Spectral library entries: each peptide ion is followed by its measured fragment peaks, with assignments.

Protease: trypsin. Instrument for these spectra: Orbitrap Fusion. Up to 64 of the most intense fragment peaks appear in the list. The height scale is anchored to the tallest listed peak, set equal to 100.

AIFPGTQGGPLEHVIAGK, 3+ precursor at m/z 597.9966
147.113	2	y1
155.081	2	internal PG
157.134	32	a2
169.133	8	?
185.128	24	b2
204.134	6	y2
217.136	16	?
245.131	7	?
256.128	3	internal PGT
275.171	13	y3
287.175	7	?
312.696	3	y6^2+
332.197	6	b3
374.176	3	?
384.189	4	internal PGTQ
388.255	11	y4
450.247	5	?
481.597	7	?
482.275	4	?
487.325	5	y5
487.601	45	y15^3+
487.738	6	?
498.232	2	internal PGTQGG
530.620	4	?
536.623	29	y16^3+
537.775	4	?
539.308	7	y11^2+
561.273	5	?
565.272	5	?
593.815	4	?
594.323	4	?
594.826	4	y12-NH3^2+
603.331	5	y12^2+
603.845	2	?
610.808	4	?
624.383	7	y6
629.334	5	?
636.311	10	?
653.860	7	y13^2+
657.843	3	?
666.848	2	?
667.350	4	?
682.371	14	y14^2+
690.362	2	?
718.132	2	?
721.891	13	y15-H2O^2+
730.897	100	y15^2+
753.425	3	y7
795.423	5	y16-H2O^2+
804.430	29	y16^2+
822.389	17	?
837.413	4	?
933.417	3	?
951.430	25	?
963.561	6	y9
974.471	3	?
1020.577	5	y10
1073.536	4	?
1077.605	12	y11
1082.470	6	?
1186.621	4	?
1188.630	3	y12-NH3
1257.659	3	?
1363.721	2	y14
Confidence in the match: near certain

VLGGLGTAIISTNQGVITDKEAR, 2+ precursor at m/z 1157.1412
175.119	8	y1
246.156	15	y2
327.202	9	b4
341.219	7	internal LGGL
375.199	10	y3
412.291	8	a5
440.288	7	b5
481.278	7	?
497.307	5	b6
503.294	35	y4
538.303	6	?
552.315	11	?
553.328	5	?
556.310	5	?
570.331	10	?
580.344	12	b7-H2O
598.356	6	b7
618.322	13	y5
623.394	5	?
641.401	8	a8
651.383	36	b8-H2O
665.396	7	?
669.394	29	b8
683.412	9	?
719.368	25	y6
754.483	8	a9
764.468	25	b9-H2O
782.477	34	b9
822.943	5	y15^2+
832.453	31	y7
858.482	6	?
858.968	5	?
877.547	11	b10-H2O
895.559	19	b10
908.987	5	y17^2+
909.490	7	y17^2+ isotope
931.523	6	y8
937.502	22	y18^2+
988.540	25	y9
994.046	6	y19^2+
1022.556	7	y20^2+
1042.555	6	y21-NH3^2+
1051.066	33	y21^2+
1066.621	5	?
1107.616	5	y22^2+
1116.597	14	y10
1135.126	7	?
1139.136	8	?
1148.136	32	parent-H2O^2+
1148.636	55	parent-NH3^2+
1213.611	5	y11-NH3
1230.646	26	y11
1325.729	5	b14
1331.687	21	y12
1401.688	8	y13-NH3
1418.722	100	y13
1514.787	6	y14-NH3
1515.754	5	?
1531.806	67	y14
1644.889	30	y15
1715.924	15	y16
1717.918	7	?
1817.962	5	?
1873.996	10	y18
Confidence in the match: near certain

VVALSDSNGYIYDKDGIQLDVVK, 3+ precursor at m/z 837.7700
157.133	13	internal AL-CO
171.113	4	internal VA
171.149	70	a2
185.128	8	internal AL
199.144	59	b2
246.181	9	y2
270.181	46	b3
284.197	5	internal VAL
339.204	3	?
345.248	7	y3
355.269	8	a4
383.264	6	b4
387.189	3	internal ALSD
460.276	7	y4
573.359	6	y5
596.231	3	?
606.215	3	?
696.869	3	y12^2+
697.374	7	?
701.422	8	y6
743.704	4	?
748.044	3	y20^3+
748.366	3	?
753.909	5	?
762.393	3	?
767.725	9	?
791.322	3	?
802.377	3	?
808.351	3	?
863.456	5	y15^2+
863.950	6	y15^2+ isotope
871.521	13	y8
920.471	7	y16^2+
921.455	6	?
963.990	19	y17^2+
964.492	27	y17^2+ isotope
986.543	8	y9
987.560	3	?
1021.502	24	y18^2+
1034.495	3	?
1048.491	3	?
1056.006	5	y19-H2O^2+
1056.513	11	y19-NH3^2+
1065.020	88	y19^2+
1107.986	3	?
1112.572	3	?
1113.549	4	?
1114.619	10	?
1115.060	4	?
1115.638	5	?
1121.562	38	y20^2+
1148.069	9	y21-H2O^2+
1148.572	14	y21-NH3^2+
1157.080	100	y21^2+
1164.479	5	?
1199.991	5	?
1200.515	3	?
1206.620	3	y22^2+
1207.117	8	?
1208.102	3	?
1229.660	7	y11
1392.723	17	y12
1428.615	3	?
1505.805	8	y13
Confidence in the match: near certain

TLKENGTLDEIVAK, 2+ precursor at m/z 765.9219
129.093	8	?
129.102	93	y1-H2O
130.086	11	y1-NH3
136.075	15	?
136.401	6	?
147.112	19	y1
173.426	95	?
183.111	9	?
185.163	8	?
187.144	32	a2
192.914	8	?
200.139	12	y2-H2O
215.140	14	b2
218.150	33	y2
299.690	10	?
317.219	25	y3
407.159	10	?
472.276	23	b4
482.765	15	?
482.844	15	?
482.917	16	?
482.983	10	?
522.216	10	?
559.344	12	y5
579.914	10	?
658.857	100	y12^2+
713.867	18	?
748.390	12	?
751.342	16	?
757.409	33	parent-NH3^2+
836.394	13	?
857.373	37	?
906.907	16	?
945.520	23	y9
957.423	17	?
962.471	14	?
1036.470	20	?
1059.562	24	y10
1188.611	49	y11
Confidence in the match: near certain

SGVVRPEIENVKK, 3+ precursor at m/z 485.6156
129.102	49	y1-H2O
130.086	8	y1-NH3
136.075	8	?
145.060	11	b2
147.112	16	y1
173.423	3	?
175.118	3	?
185.091	4	?
185.164	4	?
187.107	3	?
199.107	3	?
226.117	3	b3-H2O
244.129	12	b3
251.150	5	?
256.129	4	?
275.207	7	y2
283.144	4	?
302.170	3	?
319.161	3	?
342.712	7	?
356.709	5	?
399.253	7	?
413.251	5	?
432.232	5	?
437.599	9	y11^3+
443.893	3	?
444.239	4	?
477.273	7	?
482.275	6	b5-NH3
488.319	4	y4
499.297	3	b5
511.254	3	?
545.774	7	?
546.276	8	?
556.826	14	y9^2+
572.980	3	?
575.283	3	?
597.354	7	y10-H2O^2+
597.848	5	y10-NH3^2+
606.360	100	y10^2+
617.357	6	y5
621.832	6	?
632.299	25	?
653.328	4	?
655.894	52	y11^2+
659.382	5	?
664.858	5	?
669.329	3	?
675.389	3	y12-H2O^2+
675.897	4	y12-NH3^2+
684.405	55	y12^2+
712.411	6	?
713.252	4	?
719.365	3	?
720.359	5	?
725.391	9	b7
730.447	3	y6
745.377	4	?
838.449	8	?
937.511	10	?
956.535	6	y8
1036.574	6	?
1065.605	6	?
1093.590	4	?
Confidence in the match: near certain